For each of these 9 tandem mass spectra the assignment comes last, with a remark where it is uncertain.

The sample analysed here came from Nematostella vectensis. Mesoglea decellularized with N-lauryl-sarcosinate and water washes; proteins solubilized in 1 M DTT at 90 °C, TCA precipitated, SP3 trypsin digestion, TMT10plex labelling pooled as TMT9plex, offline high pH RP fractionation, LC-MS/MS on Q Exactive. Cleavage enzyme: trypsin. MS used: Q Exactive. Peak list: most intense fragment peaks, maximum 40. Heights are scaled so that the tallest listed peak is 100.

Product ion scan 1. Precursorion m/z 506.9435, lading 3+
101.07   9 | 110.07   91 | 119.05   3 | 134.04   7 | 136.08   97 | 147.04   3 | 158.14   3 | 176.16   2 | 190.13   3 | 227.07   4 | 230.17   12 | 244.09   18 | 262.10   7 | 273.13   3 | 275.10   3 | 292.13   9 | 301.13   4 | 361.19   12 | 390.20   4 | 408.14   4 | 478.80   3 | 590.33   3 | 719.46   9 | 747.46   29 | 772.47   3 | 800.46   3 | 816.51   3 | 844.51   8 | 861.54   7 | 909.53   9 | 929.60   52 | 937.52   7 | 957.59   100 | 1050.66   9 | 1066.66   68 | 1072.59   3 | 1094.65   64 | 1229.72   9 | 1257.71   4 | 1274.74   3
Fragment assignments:
immonium Q: 101.07
immonium H: 110.07
y1: 134.04
immonium Y: 136.08
cleaved tag: 230.17
y2-H2O: 244.09
y2: 262.10
HY-CO internal: 273.13
YQ internal: 292.13
HY internal: 301.13
b1: 390.20
y3-NH3: 408.14
a2: 719.46
b2: 747.46
a3: 816.51
b3: 844.51
a4: 929.60
b4: 957.59
a5: 1066.66
b5: 1094.65
a6: 1229.72
b6: 1257.71
Peptide call: (+229.16)-C(+57.02)K(+229.16)PLHYQD
Conf.: 99%
Bond coverage: 7 of 7 | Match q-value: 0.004 | Cleavage: one end was not made by the enzyme

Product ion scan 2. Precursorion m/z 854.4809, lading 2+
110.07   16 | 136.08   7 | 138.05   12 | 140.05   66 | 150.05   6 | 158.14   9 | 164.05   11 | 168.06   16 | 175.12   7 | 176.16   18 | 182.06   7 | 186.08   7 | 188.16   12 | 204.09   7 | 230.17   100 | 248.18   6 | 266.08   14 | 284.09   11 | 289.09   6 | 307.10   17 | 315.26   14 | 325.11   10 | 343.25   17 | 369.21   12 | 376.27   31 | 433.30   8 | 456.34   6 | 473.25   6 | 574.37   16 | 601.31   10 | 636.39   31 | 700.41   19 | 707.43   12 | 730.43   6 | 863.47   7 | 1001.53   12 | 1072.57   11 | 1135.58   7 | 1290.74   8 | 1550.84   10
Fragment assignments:
immonium H: 110.07
immonium Y: 136.08
cleaved tag: 230.17
a1: 315.26
b1: 343.25
y1: 376.27
b2: 456.34
y3: 636.39
b4: 700.41
y4: 707.43
b5: 863.47
Peptide call: (+229.16)-IIEDYHAPYK(+229.16) with an M+1 precursor
Conf.: 99%
Bond coverage: 7 of 9 | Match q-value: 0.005

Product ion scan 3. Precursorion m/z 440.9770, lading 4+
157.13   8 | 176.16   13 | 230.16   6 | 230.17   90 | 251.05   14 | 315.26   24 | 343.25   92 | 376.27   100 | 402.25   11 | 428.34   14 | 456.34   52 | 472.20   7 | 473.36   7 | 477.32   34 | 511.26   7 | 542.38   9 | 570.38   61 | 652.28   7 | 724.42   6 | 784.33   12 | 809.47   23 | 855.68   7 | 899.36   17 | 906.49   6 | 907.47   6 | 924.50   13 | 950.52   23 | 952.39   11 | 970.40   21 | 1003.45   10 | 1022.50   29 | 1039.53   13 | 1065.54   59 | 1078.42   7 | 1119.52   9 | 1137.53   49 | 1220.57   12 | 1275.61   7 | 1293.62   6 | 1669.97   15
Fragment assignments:
y2-H2O^2: 230.16
cleaved tag: 230.17
a1: 315.26
b1: 343.25
y1: 376.27
a2: 428.34
b2: 456.34
y2: 477.32
a3: 542.38
b3: 570.38
b6: 907.47
b7: 1022.50
y7: 1078.42
b8-H2O: 1119.52
b8: 1137.53
b9-CH4SO: 1220.57
Peptide call: (+229.16)-LINLADDDM(+15.99)TK(+229.16) with a calcium ion in place of two protons (+37.947 Da); the site is not settled
Conf.: 90%

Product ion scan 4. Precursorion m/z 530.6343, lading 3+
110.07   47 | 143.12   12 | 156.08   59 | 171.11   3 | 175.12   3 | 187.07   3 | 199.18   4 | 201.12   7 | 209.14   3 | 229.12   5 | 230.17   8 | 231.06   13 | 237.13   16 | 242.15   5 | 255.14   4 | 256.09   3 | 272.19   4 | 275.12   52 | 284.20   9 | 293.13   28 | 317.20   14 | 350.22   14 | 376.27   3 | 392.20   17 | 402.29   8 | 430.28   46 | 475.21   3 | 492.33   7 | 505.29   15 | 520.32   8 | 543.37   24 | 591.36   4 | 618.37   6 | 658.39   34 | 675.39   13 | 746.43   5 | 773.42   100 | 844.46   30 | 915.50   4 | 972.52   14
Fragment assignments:
immonium H: 110.07
GL-CO internal: 143.12
y1: 156.08
GL internal: 171.11
DA internal: 187.07
LD-CO internal: 201.12
VH-CO internal: 209.14
LD internal: 229.12
cleaved tag: 230.17
DD internal: 231.06
VH internal: 237.13
AGL internal: 242.15
y2-H2O: 275.12
GLI internal: 284.20
y2: 293.13
b1: 317.20
IVH internal: 350.22
y3: 392.20
a2: 402.29
b2: 430.28
y4: 505.29
b3: 543.37
y5: 618.37
b4: 658.39
y6: 675.39
y7: 746.43
b5: 773.42
b6: 844.46
b7: 915.50
b8: 972.52
Peptide call: (+229.16)-SILDDAAGLIVHH
Conf.: 99%
Bond coverage: 12 of 12 | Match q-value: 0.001 | Cleavage: one end was not made by the enzyme

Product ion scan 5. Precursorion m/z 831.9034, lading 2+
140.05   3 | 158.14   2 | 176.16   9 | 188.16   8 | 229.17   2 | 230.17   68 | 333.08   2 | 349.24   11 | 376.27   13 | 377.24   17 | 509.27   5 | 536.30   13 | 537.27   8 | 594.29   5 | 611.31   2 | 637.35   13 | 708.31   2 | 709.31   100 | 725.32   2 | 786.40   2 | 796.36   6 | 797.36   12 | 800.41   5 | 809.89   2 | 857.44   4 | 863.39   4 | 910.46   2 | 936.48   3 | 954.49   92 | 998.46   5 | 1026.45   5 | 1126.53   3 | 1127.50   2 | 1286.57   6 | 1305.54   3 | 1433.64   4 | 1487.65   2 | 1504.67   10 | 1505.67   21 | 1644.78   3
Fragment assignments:
cleaved tag: 230.17
C(+57.02)GD internal: 333.08
a1: 349.24
y1: 376.27
b1: 377.24
a2: 509.27
y2: 536.30
b2: 537.27
b3: 594.29
y3: 637.35
b4: 709.31
y4: 800.41
y5: 857.44
b6: 863.39
y6-H2O: 936.48
y6: 954.49
a7: 998.46
b7: 1026.45
y8: 1126.53
b8: 1127.50
y9: 1286.57
Peptide call: (+229.16)-FC(+57.02)GDPGYTC(+57.02)K(+229.16)
Conf.: 75%

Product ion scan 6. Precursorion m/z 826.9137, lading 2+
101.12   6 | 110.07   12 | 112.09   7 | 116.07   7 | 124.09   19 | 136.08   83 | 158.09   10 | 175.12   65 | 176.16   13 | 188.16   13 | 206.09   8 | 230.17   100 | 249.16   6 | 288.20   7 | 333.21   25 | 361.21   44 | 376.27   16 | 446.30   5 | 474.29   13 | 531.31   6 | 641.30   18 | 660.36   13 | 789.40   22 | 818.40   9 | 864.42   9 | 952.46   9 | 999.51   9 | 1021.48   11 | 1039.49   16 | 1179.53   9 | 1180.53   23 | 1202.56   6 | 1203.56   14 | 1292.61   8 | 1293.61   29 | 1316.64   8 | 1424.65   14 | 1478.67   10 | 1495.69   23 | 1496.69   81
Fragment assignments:
immonium R-NH3: 112.09
immonium Y: 136.08
y1-NH3: 158.09
y1: 175.12
cleaved tag: 230.17
a1: 333.21
b1: 361.21
a2: 446.30
b2: 474.29
b3: 531.31
b4: 660.36
b5: 789.40
prec-NH3^2: 818.40
y6: 864.42
b6: 952.46
b7-H2O: 1021.48
b7: 1039.49
y9: 1179.53
b8: 1202.56
y10: 1292.61
Peptide call: (+229.16)-MLGEEYSYLYR
Conf.: 99%
Bond coverage: 9 of 10 | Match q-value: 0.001 | Cleavage: one end was not made by the enzyme

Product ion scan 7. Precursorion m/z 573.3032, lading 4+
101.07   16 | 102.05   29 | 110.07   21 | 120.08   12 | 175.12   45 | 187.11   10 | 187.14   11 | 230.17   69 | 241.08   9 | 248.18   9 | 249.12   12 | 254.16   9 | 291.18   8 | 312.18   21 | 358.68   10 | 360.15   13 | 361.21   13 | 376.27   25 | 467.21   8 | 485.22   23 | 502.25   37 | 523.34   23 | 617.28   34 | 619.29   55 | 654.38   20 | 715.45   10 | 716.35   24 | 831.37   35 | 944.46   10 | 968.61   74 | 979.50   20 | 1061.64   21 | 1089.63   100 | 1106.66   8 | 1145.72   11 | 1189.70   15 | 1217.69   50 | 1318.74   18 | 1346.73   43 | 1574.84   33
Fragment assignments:
immonium Q: 101.07
immonium E: 102.05
immonium H: 110.07
y1: 175.12
cleaved tag: 230.17
y2: 312.18
y5^2: 358.68
b1: 361.21
y3-NH3: 485.22
y3: 502.25
y4: 617.28
b3: 619.29
y5: 716.35
y6: 831.37
y7: 944.46
a5: 1061.64
b5: 1089.63
a6: 1189.70
b6: 1217.69
a7: 1318.74
b7: 1346.73
b9: 1574.84
Peptide call: (+229.16)-MEELK(+229.16)QELDVDW(+3.99)HR
Conf.: 90%
Bond coverage: 11 of 13 | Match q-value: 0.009

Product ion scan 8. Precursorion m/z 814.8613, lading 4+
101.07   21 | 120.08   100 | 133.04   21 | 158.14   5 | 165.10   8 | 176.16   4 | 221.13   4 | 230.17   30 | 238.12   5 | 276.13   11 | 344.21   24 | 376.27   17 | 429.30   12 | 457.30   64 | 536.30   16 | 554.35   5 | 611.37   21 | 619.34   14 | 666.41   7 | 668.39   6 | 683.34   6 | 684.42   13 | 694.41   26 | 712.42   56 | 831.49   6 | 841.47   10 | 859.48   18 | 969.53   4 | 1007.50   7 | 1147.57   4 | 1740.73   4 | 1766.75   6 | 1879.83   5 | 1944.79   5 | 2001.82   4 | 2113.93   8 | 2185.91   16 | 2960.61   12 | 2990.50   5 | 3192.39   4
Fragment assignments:
immonium Q: 101.07
immonium F: 120.08
immonium C(cam): 133.04
cleaved tag: 230.17
FQ internal: 276.13
b1: 344.21
y1: 376.27
a2: 429.30
b2: 457.30
y2: 536.30
b3: 554.35
b4: 611.37
y3-CH4SO: 619.34
y3: 683.34
a5: 684.42
b5-H2O: 694.41
b5: 712.42
a6: 831.49
b6-H2O: 841.47
b6: 859.48
b7-H2O: 969.53
y7-CH4SO: 1007.50
b8: 1147.57
y15-CH4SO: 1944.79
b17: 2185.91
Peptide call: (+229.16)-NLPGTFQC(+57.02)TC(+57.02)SGGFIYDSATEM(+15.99)C(+57.02)K(+229.16) plus a potassium ion in place of a proton (+37.956 Da), site not determined
Conf.: 40%

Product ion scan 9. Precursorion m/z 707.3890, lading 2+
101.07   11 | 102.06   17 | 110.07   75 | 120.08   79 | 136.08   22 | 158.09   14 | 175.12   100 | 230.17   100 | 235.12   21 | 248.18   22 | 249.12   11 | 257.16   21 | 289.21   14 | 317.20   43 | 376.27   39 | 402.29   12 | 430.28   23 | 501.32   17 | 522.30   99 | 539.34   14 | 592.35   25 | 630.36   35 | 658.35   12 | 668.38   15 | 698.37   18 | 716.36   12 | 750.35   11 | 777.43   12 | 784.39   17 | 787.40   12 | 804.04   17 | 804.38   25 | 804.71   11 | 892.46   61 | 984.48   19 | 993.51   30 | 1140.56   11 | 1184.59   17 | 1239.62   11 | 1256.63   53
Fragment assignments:
immonium E: 102.06
immonium F: 120.08
y1-NH3: 158.09
y1: 175.12
cleaved tag: 230.17
TF internal: 249.12
y2-NH3: 257.16
a1: 289.21
b1: 317.20
a2: 402.29
b2: 430.28
b3: 501.32
y4: 522.30
b4: 630.36
prec-H2O^2: 698.37
b5: 777.43
y6: 784.39
b6: 892.46
y8: 984.48
b7: 993.51
b8: 1140.56
Peptide call: (+229.16)-SIAEFDTFVR
Conf.: 90%
Bond coverage: 9 of 9 | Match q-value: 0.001 | Cleavage: one end was not made by the enzyme